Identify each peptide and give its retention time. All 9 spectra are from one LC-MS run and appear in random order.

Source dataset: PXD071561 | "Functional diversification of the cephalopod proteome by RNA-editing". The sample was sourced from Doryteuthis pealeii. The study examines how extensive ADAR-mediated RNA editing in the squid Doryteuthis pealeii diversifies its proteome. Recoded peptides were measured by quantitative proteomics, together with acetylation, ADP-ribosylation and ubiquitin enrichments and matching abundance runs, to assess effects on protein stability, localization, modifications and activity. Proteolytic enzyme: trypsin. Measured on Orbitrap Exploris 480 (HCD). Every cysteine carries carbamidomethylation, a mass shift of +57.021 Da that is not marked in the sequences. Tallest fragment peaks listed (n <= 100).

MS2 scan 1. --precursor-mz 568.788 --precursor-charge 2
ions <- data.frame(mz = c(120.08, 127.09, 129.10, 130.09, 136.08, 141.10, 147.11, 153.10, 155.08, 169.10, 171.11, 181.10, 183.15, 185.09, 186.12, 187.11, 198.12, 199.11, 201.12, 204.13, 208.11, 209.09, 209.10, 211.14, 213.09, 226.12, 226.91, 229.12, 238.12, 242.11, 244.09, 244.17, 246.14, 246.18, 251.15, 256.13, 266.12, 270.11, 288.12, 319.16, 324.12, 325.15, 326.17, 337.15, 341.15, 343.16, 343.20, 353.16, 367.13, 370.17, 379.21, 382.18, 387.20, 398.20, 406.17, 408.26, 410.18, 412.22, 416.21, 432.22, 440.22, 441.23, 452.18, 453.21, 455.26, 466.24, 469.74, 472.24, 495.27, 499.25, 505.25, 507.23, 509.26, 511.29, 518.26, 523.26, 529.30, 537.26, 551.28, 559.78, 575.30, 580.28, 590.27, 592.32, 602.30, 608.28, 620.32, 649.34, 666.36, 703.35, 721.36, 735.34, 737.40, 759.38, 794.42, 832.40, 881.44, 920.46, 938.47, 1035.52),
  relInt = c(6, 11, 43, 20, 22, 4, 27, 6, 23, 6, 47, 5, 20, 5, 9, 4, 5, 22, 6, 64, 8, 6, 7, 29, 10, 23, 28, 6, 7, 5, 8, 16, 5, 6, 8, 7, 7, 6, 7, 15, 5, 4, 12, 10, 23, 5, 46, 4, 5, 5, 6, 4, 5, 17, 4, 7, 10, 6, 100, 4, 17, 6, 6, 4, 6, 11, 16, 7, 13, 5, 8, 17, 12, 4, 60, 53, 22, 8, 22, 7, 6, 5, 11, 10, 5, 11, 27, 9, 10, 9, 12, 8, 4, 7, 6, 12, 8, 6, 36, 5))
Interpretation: TPGSGAHLPN(deam)GK (secure)
Fragment ions: 127.09 int(PG-28), 129.10 y1-18, 130.09 y1-17, 147.11 y1, 155.08 int(PG), 171.11 a2, 181.10 b2-18, 183.15 int(LP-28), 185.09 int(PN(deam)-28), 186.12 y2-18, 187.11 y2-17, 199.11 b2, 204.13 y2, 209.10 int(AH), 211.14 int(LP), 213.09 int(PN(deam)), 238.12 b3-18, 242.11 int(PGS), 251.15 int(HL), 256.13 b3, 266.12 int(GAH), 270.11 int(PN(deam)G), 319.16 y3, 325.15 b4-18, 326.17 int(LPN(deam)), 343.16 b4, 353.16 int(SGAH), 370.17 int(PGSGA), 379.21 int(GAHL), 398.20 y4-18, 416.21 y4, 432.22 y9-18^2, 441.23 y9^2, 453.21 b6-18, 469.74 y10^2, 507.23 int(PGSGAH), 509.26 y11-18^2, 518.26 y11^2, 529.30 y5, 559.78 precursor-18^2, 580.28 a7, 590.27 b7-18, 608.28 b7, 666.36 y6, 703.35 b8-18, 721.36 b8, 737.40 y7, 794.42 y8, 881.44 y9, 920.46 y10-18, 938.47 y10, 1035.52 y11
Recorded at 19.5 min

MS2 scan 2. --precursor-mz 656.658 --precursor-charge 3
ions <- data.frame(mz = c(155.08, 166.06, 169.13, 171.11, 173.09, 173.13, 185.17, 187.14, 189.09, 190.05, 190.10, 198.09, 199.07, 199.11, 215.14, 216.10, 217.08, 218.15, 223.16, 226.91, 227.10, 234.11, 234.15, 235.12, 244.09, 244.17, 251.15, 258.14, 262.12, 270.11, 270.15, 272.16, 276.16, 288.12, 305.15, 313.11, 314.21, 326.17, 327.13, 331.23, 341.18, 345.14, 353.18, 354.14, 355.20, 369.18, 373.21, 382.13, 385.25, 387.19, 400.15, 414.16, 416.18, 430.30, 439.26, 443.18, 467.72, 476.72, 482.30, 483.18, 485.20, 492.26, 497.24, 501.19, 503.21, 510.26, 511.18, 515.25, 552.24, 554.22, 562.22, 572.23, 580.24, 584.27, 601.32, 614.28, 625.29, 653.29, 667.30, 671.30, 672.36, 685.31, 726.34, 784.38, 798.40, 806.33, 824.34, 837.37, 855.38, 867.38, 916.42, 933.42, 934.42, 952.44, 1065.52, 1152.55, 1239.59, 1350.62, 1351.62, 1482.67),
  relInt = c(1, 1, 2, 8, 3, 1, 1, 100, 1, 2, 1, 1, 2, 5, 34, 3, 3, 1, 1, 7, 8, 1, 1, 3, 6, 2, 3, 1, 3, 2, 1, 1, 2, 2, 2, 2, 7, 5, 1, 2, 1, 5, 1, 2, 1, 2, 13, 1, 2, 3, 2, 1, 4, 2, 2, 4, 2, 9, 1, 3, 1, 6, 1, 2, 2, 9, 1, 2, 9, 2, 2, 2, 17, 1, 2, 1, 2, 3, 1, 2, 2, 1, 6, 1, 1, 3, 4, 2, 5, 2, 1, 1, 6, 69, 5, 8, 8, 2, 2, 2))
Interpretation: TIVATDQSSIPQ(deam)TDHPEK (secure)
Fragment ions: 155.08 int(AT-18), 171.11 int(VA), 173.09 int(AT), 187.14 a2, 189.09 int(TD-28), 198.09 int(QS-18), 199.07 int(TD-18), 199.11 int(PQ(deam)-28), 215.14 b2, 216.10 int(QS), 217.08 int(TD), 227.10 int(PQ(deam)), 235.12 int(HP), 244.09 int(DQ), 258.14 y2-18, 270.11 int(ATD-18), 272.16 int(VAT), 276.16 y2, 288.12 int(ATD), 314.21 b3, 327.13 int(TDQ-18), 345.14 int(TDQ), 354.14 int(TDH), 355.20 y3-18, 373.21 y3, 385.25 b4, 387.19 int(VATD), 416.18 int(ATDQ), 443.18 int(PQ(deam)TD), 467.72 y8-18^2, 476.72 y8^2, 483.18 int(Q(deam)TDH), 492.26 y4-18, 510.26 y4, 580.24 int(PQ(deam)TDH), 601.32 b6, 625.29 y5, 726.34 y6, 798.40 b8-18, 837.37 y7-18, 855.38 y7, 934.42 y8-18, 952.44 y8, 1065.52 y9, 1152.55 y10, 1239.59 y11, 1350.62 y12-17, 1351.62 y12-17+i, 1482.67 y13
Recorded at 35.2 min

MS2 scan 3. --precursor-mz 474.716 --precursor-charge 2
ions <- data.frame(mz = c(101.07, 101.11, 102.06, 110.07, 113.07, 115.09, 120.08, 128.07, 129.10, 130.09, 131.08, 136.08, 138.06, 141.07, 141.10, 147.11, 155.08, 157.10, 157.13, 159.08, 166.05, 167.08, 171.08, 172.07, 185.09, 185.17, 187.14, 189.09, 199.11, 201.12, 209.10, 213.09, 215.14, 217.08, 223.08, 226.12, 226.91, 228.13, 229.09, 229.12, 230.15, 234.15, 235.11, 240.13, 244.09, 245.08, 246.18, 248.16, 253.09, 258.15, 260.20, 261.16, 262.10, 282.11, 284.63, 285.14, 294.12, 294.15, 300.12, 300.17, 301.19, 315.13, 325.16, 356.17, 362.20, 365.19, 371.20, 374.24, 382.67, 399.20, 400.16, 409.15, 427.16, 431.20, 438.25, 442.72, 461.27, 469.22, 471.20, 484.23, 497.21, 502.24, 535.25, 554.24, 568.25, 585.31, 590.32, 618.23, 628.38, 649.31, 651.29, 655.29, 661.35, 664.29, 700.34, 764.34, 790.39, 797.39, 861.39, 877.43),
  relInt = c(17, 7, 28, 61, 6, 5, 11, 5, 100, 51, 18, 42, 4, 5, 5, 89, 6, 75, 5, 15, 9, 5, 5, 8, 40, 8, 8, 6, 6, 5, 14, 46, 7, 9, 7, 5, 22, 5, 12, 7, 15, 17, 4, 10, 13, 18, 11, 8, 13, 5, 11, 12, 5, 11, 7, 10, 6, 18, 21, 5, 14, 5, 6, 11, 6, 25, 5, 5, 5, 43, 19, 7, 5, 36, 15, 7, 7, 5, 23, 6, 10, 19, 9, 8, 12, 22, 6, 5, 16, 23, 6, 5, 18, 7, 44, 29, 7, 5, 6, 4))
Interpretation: SPDFHAM(ox)K (secure)
Fragment ions: 101.11 immonium K, 110.07 immonium H, 120.08 immonium F, 129.10 y1-18, 130.09 y1-17, 147.11 y1, 157.10 a2, 167.08 b2-18, 185.09 b2, 230.15 y2-64, 282.11 b3-18, 294.15 y2, 300.12 b3, 301.19 y3-64, 325.16 y5^2, 356.17 int(FHA), 365.19 y3, 382.67 y6^2, 399.20 y7-64^2, 400.16 int(DFH), 431.20 y7^2, 438.25 y4-64, 442.72 precursor-64^2, 471.20 int(DFHA), 484.23 y4-18, 497.21 int(PDFH), 502.24 y4, 568.25 int(PDFHA), 585.31 y5-64, 649.31 y5, 655.29 b6, 700.34 y6-64, 764.34 y6, 797.39 y7-64, 861.39 y7
Recorded at 11.3 min

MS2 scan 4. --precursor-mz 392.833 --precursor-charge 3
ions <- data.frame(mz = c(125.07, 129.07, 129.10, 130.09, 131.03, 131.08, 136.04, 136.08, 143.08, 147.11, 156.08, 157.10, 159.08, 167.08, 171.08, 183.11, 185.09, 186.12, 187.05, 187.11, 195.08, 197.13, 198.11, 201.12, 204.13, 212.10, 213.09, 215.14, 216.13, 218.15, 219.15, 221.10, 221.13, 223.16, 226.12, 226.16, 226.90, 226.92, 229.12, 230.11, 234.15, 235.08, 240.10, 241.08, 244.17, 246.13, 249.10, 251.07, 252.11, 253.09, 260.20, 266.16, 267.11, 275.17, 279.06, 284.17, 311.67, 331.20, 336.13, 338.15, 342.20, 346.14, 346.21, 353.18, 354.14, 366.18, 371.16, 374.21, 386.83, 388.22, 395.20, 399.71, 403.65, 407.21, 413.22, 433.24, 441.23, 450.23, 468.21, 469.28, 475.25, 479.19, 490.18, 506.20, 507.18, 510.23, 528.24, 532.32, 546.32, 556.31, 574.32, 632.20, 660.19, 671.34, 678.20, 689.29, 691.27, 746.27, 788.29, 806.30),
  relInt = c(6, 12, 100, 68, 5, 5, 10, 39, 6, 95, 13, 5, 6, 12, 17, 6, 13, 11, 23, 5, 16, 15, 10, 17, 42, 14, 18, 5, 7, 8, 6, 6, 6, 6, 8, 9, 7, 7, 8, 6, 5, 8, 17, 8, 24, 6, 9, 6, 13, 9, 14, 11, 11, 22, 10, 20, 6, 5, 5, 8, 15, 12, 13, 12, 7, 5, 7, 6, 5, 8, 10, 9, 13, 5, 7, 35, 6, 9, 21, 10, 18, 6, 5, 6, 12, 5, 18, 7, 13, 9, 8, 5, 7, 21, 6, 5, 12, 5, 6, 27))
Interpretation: QELDM(diox)DEHK (probable)
Fragment ions: 129.10 y1-18, 130.09 y1-17, 147.11 y1, 198.11 y3-18^2, 230.11 a2, 240.10 b2-18, 241.08 b2-17, 266.16 y2-18, 284.17 y2, 346.14 y5^2, 353.18 b3-18, 386.83 precursor-18^3, 395.20 y3-18, 403.65 y6^2, 413.22 y3, 468.21 b4-18, 507.18 b8-17^2, 510.23 y4-18, 528.24 y4, 691.27 y5, 746.27 b6-18, 788.29 y6-18, 806.30 y6
Recorded at 8.7 min

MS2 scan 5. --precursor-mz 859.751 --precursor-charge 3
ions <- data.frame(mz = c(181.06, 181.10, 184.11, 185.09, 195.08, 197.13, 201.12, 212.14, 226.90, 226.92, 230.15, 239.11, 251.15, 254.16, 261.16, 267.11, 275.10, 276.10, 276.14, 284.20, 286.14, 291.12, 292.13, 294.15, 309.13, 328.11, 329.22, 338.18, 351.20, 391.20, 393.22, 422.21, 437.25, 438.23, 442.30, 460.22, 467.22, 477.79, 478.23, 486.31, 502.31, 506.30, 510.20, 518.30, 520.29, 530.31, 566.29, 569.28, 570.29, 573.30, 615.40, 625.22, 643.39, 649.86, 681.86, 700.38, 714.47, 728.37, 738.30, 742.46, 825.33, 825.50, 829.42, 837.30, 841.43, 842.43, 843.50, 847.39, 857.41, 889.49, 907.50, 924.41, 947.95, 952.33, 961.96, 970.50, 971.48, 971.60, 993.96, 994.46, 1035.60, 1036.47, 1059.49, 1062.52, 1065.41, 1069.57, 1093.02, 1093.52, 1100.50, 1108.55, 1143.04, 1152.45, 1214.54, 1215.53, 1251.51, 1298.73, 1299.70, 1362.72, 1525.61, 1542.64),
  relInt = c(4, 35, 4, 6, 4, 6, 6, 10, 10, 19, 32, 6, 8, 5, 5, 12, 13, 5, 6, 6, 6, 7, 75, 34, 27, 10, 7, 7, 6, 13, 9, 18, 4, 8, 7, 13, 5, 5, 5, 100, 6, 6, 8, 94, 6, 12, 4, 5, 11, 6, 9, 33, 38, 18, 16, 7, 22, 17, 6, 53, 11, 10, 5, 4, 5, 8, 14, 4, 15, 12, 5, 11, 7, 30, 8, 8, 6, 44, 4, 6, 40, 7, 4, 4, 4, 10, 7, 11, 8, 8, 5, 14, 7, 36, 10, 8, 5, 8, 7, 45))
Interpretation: YQVSIHENEDPN(deam)DPRYILVM(ox)K (probable)
Fragment ions: 230.15 y2-64, 275.10 b2-17, 276.14 y2-18, 292.13 b2, 294.15 y2, 328.11 int(DPN(deam)), 329.22 y3-64, 338.18 int(SIH), 391.20 b3, 393.22 y3, 437.25 int(VSIH), 442.30 y4-64, 460.22 b4-18, 467.22 int(SIHE), 478.23 b4, 486.31 y8-64^2, 506.30 y4, 510.20 int(HENE), 518.30 y8^2, 530.31 int(PRYI), 573.30 b5-18, 643.39 int(PRYIL), 649.86 y11-64^2, 681.86 y11^2, 700.38 a6, 728.37 b6, 742.46 int(PRYILV), 829.42 a7, 857.41 b7, 961.96 y16-64^2, 971.60 y8-64, 993.96 y16^2, 994.46 y16^2+i, 1035.60 y8, 1036.47 b17^2, 1093.02 b18^2, 1093.52 b18^2+i, 1100.50 b9, 1215.53 b10, 1362.72 y11, 1525.61 b13-17, 1542.64 b13
Recorded at 54.7 min

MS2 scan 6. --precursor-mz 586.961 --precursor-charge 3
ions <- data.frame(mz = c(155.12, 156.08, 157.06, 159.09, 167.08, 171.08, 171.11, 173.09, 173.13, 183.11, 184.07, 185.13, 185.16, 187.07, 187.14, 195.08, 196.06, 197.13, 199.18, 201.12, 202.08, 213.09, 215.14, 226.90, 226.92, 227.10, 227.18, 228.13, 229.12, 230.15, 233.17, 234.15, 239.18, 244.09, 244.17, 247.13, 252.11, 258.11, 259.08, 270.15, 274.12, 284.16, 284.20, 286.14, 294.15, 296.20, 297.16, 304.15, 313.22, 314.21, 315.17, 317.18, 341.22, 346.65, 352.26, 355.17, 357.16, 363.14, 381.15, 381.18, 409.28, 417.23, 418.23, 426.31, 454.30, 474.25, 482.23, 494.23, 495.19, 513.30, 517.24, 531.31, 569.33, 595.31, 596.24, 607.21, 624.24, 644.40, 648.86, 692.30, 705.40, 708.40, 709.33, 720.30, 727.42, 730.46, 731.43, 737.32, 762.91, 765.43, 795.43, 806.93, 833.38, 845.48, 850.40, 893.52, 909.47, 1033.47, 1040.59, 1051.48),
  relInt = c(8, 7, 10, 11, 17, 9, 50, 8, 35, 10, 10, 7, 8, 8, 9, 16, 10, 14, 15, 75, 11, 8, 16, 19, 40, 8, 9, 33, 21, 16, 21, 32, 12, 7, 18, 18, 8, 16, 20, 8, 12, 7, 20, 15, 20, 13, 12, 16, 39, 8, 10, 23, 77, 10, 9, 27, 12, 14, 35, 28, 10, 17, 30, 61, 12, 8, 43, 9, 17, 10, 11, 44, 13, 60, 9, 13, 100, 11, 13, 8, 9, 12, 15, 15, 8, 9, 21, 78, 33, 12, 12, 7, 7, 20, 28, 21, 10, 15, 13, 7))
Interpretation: NEHNQ(deam)ILNSLLTSM(ox)K (probable)
Fragment ions: 230.15 y2-64, 244.09 b2, 294.15 y2, 296.20 int(SLL-18), 297.16 int(LNS-18), 314.21 int(SLL), 315.17 int(LNS), 317.18 y3-64, 341.22 int(ILN), 363.14 b3-18, 381.15 b3, 381.18 y3, 418.23 y4-64, 482.23 y4, 494.23 int(HNQ(deam)I), 495.19 b4, 517.24 b9-18^2, 531.31 y5-64, 595.31 y5, 596.24 a5, 607.21 b5-17, 624.24 b5, 644.40 y6-64, 708.40 y6, 709.33 a6, 720.30 b6-17, 731.43 y7-64, 737.32 b6, 795.43 y7, 833.38 b7-17, 845.48 y8-64, 850.40 b7, 909.47 y8, 1033.47 b9-18, 1051.48 b9
Recorded at 57.5 min

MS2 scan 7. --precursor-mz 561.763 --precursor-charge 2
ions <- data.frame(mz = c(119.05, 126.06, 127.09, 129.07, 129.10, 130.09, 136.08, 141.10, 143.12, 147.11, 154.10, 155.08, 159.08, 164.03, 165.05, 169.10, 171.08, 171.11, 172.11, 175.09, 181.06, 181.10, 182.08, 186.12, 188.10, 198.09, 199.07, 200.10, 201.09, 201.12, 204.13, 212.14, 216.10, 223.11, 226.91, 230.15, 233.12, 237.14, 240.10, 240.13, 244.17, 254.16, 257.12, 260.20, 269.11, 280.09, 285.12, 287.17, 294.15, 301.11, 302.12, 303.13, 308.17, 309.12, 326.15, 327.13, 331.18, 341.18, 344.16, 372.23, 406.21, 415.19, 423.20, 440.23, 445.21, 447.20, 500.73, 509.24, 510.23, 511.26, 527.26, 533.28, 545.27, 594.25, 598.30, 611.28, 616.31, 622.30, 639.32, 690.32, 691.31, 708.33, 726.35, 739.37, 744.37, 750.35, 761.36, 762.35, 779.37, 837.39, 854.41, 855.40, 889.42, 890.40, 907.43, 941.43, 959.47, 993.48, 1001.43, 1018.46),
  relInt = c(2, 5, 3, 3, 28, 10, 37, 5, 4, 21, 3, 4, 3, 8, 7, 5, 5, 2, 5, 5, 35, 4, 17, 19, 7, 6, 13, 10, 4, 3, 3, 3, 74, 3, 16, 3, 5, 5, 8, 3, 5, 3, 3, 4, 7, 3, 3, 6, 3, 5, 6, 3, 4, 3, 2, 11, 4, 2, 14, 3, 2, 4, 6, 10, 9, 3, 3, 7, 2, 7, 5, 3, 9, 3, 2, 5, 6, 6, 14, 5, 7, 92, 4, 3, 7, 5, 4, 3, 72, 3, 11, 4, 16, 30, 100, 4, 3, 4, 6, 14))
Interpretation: SQQAPRADSY (secure)
Fragment ions: 136.08 immonium Y, 141.10 int(AP-28), 169.10 int(AP), 172.11 int(QA-28), 182.08 y1, 188.10 a2, 198.09 b2-18, 199.07 b2-17, 200.10 int(QA), 216.10 b2, 254.16 int(PR), 257.12 int(QQ), 269.11 y2, 326.15 b3-18, 327.13 b3-17, 344.16 b3, 415.19 b4, 440.23 int(PRAD), 445.21 y8-18^2, 509.24 y9-18^2, 527.26 int(PRADS), 594.25 y5-17, 611.28 y5, 690.32 y6-18, 691.31 y6-17, 708.33 y6, 761.36 y7-18, 779.37 y7, 837.39 b8-17, 854.41 b8, 889.42 y8-18, 890.40 y8-17, 907.43 y8, 1018.46 y9-17
Recorded at 17.6 min

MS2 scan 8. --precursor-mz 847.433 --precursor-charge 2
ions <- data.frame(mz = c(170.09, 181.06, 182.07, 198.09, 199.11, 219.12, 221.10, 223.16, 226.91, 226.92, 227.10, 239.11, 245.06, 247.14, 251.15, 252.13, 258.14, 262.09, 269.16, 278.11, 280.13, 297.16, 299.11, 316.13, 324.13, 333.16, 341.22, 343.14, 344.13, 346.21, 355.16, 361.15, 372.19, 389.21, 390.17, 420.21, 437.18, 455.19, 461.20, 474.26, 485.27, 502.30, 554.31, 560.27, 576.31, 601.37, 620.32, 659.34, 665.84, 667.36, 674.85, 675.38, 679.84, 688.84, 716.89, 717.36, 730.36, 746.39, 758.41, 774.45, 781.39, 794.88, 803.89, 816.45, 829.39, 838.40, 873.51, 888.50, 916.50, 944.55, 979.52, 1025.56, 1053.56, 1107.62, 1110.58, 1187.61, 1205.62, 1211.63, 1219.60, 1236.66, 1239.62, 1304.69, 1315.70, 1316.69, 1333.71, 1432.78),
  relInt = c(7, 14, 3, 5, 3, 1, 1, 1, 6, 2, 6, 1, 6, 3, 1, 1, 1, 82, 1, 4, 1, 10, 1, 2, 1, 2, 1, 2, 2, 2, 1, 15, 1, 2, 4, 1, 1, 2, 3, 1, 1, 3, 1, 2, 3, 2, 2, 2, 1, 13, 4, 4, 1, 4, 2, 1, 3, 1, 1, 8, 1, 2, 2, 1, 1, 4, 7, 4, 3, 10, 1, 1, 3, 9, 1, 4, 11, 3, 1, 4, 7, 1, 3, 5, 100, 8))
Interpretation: NM(ox)VPQ(deam)YAVVVRSGEK (secure)
Fragment ions: 198.09 b2-64, 199.11 int(PQ(deam)-28), 227.10 int(PQ(deam)), 245.06 b2-17, 258.14 y2-18, 262.09 b2, 297.16 b3-64, 333.16 a3, 343.14 b3-18, 344.13 b3-17, 361.15 b3, 390.17 int(PQ(deam)Y), 420.21 y4, 461.20 int(PQ(deam)YA), 554.31 y10^2, 560.27 int(PQ(deam)YAV), 576.31 y5, 659.34 int(PQ(deam)YAVV), 667.36 y12^2, 675.38 y6, 716.89 y13^2, 774.45 y7, 873.51 y8, 944.55 y9, 1107.62 y10, 1236.66 y11, 1315.70 y12-18, 1316.69 y12-17, 1333.71 y12, 1432.78 y13
Recorded at 42.1 min

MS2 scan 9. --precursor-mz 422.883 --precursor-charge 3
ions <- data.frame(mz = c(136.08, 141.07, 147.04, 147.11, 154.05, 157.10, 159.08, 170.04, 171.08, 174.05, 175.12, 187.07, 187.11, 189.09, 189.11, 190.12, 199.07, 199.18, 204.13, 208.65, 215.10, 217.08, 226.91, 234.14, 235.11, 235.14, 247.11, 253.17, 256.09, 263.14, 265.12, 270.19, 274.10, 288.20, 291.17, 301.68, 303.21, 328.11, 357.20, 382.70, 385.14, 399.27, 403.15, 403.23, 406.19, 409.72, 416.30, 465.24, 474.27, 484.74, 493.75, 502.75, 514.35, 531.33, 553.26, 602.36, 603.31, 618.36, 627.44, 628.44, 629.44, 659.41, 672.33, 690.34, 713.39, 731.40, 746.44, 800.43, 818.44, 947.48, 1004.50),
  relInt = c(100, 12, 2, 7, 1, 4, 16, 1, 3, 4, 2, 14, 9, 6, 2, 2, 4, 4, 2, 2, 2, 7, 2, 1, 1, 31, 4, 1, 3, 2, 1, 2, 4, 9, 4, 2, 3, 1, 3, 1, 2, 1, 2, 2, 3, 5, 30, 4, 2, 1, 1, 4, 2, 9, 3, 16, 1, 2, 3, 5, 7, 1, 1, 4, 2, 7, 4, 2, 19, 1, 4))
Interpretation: YVGESEAN(deam)IRK (secure)
Fragment ions: 136.08 immonium Y, 147.11 y1, 157.10 int(VG), 159.08 int(GE-28), 187.07 int(GE), 189.09 int(ES-28), 199.07 int(ES-18), 208.65 y3^2, 217.08 int(ES), 235.14 a2, 256.09 int(GES-18), 263.14 b2, 270.19 int(IR), 274.10 int(GES), 301.68 y5^2, 303.21 y2, 357.20 y6-18^2, 399.27 y3-17, 403.15 int(GESE), 409.72 y7^2, 416.30 y3, 465.24 y8-18^2, 493.75 y9-18^2, 502.75 y9^2, 531.33 y4, 602.36 y5, 713.39 y6-18, 731.40 y6, 800.43 y7-18, 818.44 y7, 947.48 y8, 1004.50 y9
Recorded at 23.5 min